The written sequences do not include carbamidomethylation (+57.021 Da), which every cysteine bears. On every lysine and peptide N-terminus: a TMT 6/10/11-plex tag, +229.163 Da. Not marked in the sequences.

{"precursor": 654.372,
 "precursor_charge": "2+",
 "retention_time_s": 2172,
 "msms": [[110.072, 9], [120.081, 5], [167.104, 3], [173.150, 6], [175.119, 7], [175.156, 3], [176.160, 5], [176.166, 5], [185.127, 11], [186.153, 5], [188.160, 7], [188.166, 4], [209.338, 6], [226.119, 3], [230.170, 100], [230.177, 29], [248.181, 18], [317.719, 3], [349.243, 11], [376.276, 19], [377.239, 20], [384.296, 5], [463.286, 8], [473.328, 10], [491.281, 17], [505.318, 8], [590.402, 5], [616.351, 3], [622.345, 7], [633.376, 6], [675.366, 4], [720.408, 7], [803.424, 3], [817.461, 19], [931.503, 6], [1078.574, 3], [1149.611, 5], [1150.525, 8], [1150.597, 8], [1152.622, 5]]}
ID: FNPSQEK (99%)
Modified residues: only the fixed ones
Formula: C53[13C]8H96N12[15N]2O17
Calculated monoisotopic mass: 1306.7287 Da
Matched intensity: 56%
Bond coverage: 6 of 6
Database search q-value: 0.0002
Protein: Chloride anion exchanger (SLC26A3, P40879)
Species: Homo sapiens
Observed mass: 1306.729 Da
Order taken from the database: none
Ion assignments:
| m/z | ion |
|---|---|
| 120.081 | imm. F |
| 230.170 | cleaved tag |
| 349.243 | a1 |
| 376.276 | y1 |
| 377.239 | b1 |
| 463.286 | a2 |
| 491.281 | b2 |
| 505.318 | y2 |
| 616.351 | y3-NH3 |
| 633.376 | y3 |
| 675.366 | b4 |
| 720.408 | y4 |
| 803.424 | b5 |
| 817.461 | y5 |
| 931.503 | y6 |

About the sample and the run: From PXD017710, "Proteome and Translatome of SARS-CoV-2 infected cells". Biological source: Homo sapiens. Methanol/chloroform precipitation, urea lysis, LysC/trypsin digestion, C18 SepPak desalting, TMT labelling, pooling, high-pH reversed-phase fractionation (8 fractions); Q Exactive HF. The sample: run type: fraction series; material: cells; fraction: 4. Digestion protease: trypsin. Acquisition details: instrument Q Exactive HF, fragmentation HCD.